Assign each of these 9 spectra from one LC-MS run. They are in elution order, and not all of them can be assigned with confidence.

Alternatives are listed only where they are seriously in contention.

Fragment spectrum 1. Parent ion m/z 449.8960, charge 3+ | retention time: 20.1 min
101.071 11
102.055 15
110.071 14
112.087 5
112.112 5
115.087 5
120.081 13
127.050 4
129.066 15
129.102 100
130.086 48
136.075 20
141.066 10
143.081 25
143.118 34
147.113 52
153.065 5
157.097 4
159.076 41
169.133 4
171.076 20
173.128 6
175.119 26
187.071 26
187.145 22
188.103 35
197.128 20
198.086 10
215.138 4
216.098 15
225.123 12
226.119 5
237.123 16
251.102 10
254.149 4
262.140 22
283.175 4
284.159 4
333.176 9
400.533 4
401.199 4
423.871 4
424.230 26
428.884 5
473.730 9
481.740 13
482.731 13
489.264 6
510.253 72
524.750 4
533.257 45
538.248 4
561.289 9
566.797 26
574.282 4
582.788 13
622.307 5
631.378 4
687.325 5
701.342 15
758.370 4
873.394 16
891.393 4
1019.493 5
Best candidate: NTLGDSEK(me)GVADK
Conf.: 0.85
Next best: NTLGDSE(me)KGVADK (confidence 0.05)
These differ only in where the modification sits.
Calculated mass: 1346.6678 Da | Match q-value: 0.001 | Order not shown by the fragments: N1-T2, S6-E7, G9-V10
Labelled peaks (best match):
102.055  imm(E)
129.102  y1-H2O
130.086  y1-NH3
147.113  y1
188.103  a2
198.086  b2-H2O
216.098  b2
262.140  y2
333.176  y3
424.230  y8^2
481.740  y9^2
489.264  y5
510.253  y10^2
566.797  y11^2
631.378  y6
1019.493  y10

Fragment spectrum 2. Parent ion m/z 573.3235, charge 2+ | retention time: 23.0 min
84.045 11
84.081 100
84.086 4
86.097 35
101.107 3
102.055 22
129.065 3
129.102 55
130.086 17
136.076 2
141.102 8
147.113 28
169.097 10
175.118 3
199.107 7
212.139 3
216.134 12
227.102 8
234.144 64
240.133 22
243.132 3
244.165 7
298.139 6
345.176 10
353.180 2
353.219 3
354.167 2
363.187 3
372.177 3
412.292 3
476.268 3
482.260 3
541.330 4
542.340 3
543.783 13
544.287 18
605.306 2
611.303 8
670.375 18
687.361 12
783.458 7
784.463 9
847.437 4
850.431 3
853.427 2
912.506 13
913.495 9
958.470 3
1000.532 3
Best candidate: K(me3)QLEELESK
Conf.: 0.50
Next best: nothing close
Labelled peaks:
84.045  imm(E-H2O)
84.081  imm(K-NH3)
86.097  imm(L/I)
101.107  imm(K)
102.055  imm(E)
129.102  y1-H2O
130.086  y1-NH3
147.113  y1
216.134  y2-H2O
234.144  y2
345.176  y3-H2O
354.167  LEE-H2O internal
363.187  y3
372.177  LEE internal
412.292  b3
476.268  y4
541.330  b4
605.306  y5
670.375  b5
783.458  b6
847.437  y7
912.506  b7
958.470  y8-NH3

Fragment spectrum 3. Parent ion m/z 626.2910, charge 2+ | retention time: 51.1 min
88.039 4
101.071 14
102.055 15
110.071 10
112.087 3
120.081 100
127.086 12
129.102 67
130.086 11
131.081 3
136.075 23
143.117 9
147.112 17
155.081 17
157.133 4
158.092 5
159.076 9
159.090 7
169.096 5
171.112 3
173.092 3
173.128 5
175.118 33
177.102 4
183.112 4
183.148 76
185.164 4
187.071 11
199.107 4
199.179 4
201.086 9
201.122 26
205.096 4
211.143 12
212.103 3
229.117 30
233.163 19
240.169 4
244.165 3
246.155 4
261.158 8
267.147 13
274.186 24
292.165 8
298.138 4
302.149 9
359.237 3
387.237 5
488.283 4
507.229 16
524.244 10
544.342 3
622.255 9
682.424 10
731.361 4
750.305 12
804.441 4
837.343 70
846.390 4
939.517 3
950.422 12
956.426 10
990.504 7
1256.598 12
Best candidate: FGPISQDNW(diox)R
Conf.: 0.90
Next best: nothing close
Calculated mass: 1250.5680 Da | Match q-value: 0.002 | Order not shown by the fragments: F1-G2, S5-Q6, N8-W9
Labelled peaks:
88.039  imm(D)
101.071  imm(Q)
112.087  imm(R-NH3)
120.081  imm(F)
158.092  y1-NH3
159.090  imm(W)
175.118  y1
177.102  a2
205.096  b2
302.149  b3
507.229  y3
524.244  y8^2
622.255  y4
837.343  y6
950.422  y7

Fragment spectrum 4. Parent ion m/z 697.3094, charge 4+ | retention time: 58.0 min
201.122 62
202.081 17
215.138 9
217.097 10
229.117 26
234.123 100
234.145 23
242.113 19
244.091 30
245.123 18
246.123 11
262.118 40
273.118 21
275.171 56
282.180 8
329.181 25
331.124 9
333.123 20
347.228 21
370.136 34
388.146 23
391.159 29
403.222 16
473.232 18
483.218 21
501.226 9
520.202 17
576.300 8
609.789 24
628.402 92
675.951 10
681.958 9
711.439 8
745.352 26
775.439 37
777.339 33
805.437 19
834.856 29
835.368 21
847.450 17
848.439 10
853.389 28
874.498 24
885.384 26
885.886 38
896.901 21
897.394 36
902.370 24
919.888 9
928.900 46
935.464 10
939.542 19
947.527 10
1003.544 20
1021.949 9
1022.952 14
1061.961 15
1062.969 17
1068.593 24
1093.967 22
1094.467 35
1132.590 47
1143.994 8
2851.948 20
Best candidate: GSGADIVGSWSTDGYDHM(ox)ESK(me)SVDGAK
Conf.: 0.80
Next best: nothing close
Labelled peaks:
201.122  y2-NH3
202.081  b3
244.091  GAD internal
245.123  a4
273.118  b4
275.171  y3
331.124  SGAD internal
370.136  b5-H2O
388.146  b5
403.222  y8^2
473.232  a6
483.218  b6-H2O
501.226  b6
576.300  y6
609.789  y11^2
745.352  y14-CH4SO^2
777.339  y14^2
805.437  y8
834.856  y15^2
853.389  y16-CH4SO^2
885.384  y16^2
885.886  y16^2 13C
896.901  y17-CH4SO^2
919.888  y17-H2O^2
928.900  y17^2
1021.949  y18^2
1061.961  y20-CH4SO^2
1093.967  y20^2
1094.467  y20^2 13C

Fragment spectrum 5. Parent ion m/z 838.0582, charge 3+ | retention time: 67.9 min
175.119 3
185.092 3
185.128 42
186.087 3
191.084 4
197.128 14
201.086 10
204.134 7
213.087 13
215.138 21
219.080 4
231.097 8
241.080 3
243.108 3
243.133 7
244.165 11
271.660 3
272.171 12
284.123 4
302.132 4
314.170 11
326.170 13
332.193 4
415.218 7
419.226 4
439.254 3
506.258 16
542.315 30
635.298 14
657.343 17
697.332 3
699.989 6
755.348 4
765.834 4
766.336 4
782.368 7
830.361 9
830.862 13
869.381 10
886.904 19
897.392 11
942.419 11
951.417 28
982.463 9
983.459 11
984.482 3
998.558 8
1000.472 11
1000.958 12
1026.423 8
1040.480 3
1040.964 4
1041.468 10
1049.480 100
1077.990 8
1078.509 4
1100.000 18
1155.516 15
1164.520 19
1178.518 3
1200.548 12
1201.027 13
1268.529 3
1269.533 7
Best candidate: LAETPVELEE(me)EEEEVDDNRPR
Conf.: 0.20
Next best: LAETPVELEEE(me)EEEVDDNRPR (confidence 0.20); LAETPVELEEEE(me)EEVDDNRPR (confidence 0.20); LAETPVELEEEEE(me)EVDDNRPR (confidence 0.20)
These differ only in where the modification sits.
Labelled peaks (best match):
175.119  y1
185.128  b2
197.128  PV internal
201.086  AE internal
213.087  ET-H2O internal
215.138  EL-CO internal
231.097  ET internal
243.133  EL internal
271.660  y4^2
272.171  y2
284.123  AET-H2O internal
302.132  AET internal
314.170  b3
326.170  PVE internal
415.218  b4
439.254  PVEL internal
542.315  y4
657.343  y5
755.348  y6-NH3
765.834  y12^2
766.336  y12^2 13C
830.361  y13^2
830.862  y13^2 13C
886.904  y14^2
942.419  y15-H2O^2
951.417  y15^2
982.463  y8-H2O
983.459  y8-NH3
1000.472  y8
1000.958  y16^2
1040.480  y17-H2O^2
1040.964  y17-NH3^2
1049.480  y17^2
1100.000  y18^2
1155.516  y19-H2O^2
1164.520  y19^2

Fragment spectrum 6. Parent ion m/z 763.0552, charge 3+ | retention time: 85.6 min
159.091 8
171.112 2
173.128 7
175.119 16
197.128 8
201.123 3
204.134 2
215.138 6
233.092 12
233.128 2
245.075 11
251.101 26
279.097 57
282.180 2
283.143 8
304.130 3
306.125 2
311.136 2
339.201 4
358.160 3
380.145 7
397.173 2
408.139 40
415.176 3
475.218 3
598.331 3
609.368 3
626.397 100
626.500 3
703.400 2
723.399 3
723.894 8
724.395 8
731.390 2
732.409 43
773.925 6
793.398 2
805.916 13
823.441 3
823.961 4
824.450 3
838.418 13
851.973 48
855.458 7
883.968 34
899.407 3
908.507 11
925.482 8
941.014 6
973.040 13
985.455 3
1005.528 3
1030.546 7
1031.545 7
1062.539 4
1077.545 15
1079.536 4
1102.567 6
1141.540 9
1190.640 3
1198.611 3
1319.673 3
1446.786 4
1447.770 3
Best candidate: YDEIGVM(ox)PPLGRW(ox)DPLQIR
Conf.: 0.60
Next best: YDEIGVM(ox)P(ox)PLGRWDPLQIR (confidence 0.05); YDEIGVM(ox)PP(ox)LGRWDPLQIR (confidence 0.05)
These differ only in where the modification sits.
Labelled peaks (best match):
159.091  imm(W)
171.112  IG internal
175.119  y1
245.075  DE internal
251.101  a2
279.097  b2
304.130  GVM(ox) internal
339.201  PLQ internal
358.160  DEI internal
380.145  a3
408.139  b3
609.368  y5-NH3
626.397  y5
723.399  y12-H2O^2
723.894  y12-NH3^2
724.395  y6-NH3
732.409  y12^2
851.973  y15-CH4SO^2
855.458  y14^2
883.968  y15^2
925.482  y7-H2O
1030.546  y18-CH4SO^2
1062.539  y18^2
1446.786  y12-NH3

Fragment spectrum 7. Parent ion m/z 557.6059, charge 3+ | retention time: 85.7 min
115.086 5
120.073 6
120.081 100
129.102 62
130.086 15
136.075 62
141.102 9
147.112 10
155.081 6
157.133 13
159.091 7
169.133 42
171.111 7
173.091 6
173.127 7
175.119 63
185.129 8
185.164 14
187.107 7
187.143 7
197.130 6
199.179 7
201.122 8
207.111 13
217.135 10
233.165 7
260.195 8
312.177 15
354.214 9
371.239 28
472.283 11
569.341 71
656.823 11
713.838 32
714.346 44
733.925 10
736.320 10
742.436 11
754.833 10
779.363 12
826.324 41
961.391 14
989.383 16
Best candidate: LMDSIDEYIPTPVR with a sodium ion in place of a proton (+21.982 Da); the site is not settled
Conf.: 0.90
Next best: nothing close
Labelled peaks:
136.075  imm(Y)
169.133  PV-CO internal
173.127  SI-CO internal
175.119  y1
197.130  PV internal
201.122  SI internal
217.135  a2
354.214  y3-NH3
371.239  y3
472.283  y4
569.341  y5
713.838  y12^2
714.346  y12^2 13C
779.363  y13^2
826.324  b7
961.391  a8
989.383  b8

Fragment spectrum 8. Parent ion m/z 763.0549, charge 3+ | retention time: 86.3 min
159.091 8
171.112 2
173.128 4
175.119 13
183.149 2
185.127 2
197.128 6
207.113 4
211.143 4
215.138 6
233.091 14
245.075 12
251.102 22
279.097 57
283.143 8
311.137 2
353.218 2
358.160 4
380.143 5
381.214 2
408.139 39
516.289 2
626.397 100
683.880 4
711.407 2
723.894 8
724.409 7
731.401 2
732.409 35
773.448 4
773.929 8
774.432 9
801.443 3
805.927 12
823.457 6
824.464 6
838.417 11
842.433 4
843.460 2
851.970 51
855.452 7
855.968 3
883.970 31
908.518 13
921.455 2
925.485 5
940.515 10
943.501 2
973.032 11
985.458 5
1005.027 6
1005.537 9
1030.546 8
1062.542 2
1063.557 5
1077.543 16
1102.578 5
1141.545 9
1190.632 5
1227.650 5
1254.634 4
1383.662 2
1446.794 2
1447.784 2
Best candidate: YDEIGVM(ox)PPLGRW(ox)DPLQIR
Conf.: 0.70
Next best: nothing close
Labelled peaks:
159.091  imm(W)
171.112  IG internal
175.119  y1
183.149  PL-CO internal
211.143  PL internal
245.075  DE internal
251.102  a2
279.097  b2
358.160  DEI internal
380.143  a3
408.139  b3
626.397  y5
683.880  y11^2
723.894  y12-NH3^2
732.409  y12^2
773.929  y13-CH4SO^2
774.432  y13-CH4SO^2 13C
805.927  y13^2
823.457  y14-CH4SO^2
851.970  y15-CH4SO^2
855.452  y14^2
883.970  y15^2
908.518  y16-CH4SO^2
925.485  y7-H2O
940.515  y16^2
943.501  y7
973.032  y17-CH4SO^2
1005.027  y17^2
1005.537  y17^2 13C
1030.546  y18-CH4SO^2
1062.542  y18^2
1446.794  y12-NH3

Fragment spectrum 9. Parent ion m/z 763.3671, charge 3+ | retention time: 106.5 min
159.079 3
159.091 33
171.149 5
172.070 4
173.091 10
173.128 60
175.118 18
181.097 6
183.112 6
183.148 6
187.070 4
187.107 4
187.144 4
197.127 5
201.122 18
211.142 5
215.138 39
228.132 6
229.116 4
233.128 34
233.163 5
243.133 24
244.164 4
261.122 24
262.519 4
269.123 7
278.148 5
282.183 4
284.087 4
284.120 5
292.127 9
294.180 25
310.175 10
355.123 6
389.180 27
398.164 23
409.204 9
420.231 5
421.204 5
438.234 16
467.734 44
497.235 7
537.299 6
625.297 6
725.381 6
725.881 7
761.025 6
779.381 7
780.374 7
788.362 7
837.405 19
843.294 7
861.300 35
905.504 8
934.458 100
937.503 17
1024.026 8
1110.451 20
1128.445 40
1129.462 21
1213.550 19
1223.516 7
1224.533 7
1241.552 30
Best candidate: EAGDFGFDPLGLLPGNEVQYK with a sodium ion in place of a proton (+21.982 Da); the site is not settled
Conf.: 0.40
Next best: nothing close
Labelled peaks:
173.091  a2
269.123  PGN internal
310.175  y2
355.123  b4-H2O
398.164  PGNE internal
421.204  y3-NH3
438.234  y3
467.734  y8^2
497.235  PGNEV internal
537.299  y4
780.374  y6
837.405  y7
843.294  b8-H2O
861.300  b8
934.458  y8
1110.451  b11-H2O
1128.445  b11
1213.550  a12
1223.516  b12-H2O
1241.552  b12

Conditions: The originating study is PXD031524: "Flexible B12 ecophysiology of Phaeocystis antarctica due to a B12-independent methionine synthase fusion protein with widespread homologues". Source species: Phaeocystis antarctica. The study examines how the Antarctic haptophyte Phaeocystis antarctica responds to a matrix of iron and vitamin B12 conditions, testing whether it requires B12. Cultures were analysed by label-free shotgun proteomics with proteogenomics, which detected a B12-independent methionine synthase fusion protein (MetE-fusion). Proteins were digested with trypsin. Analysis was carried out on Q Exactive.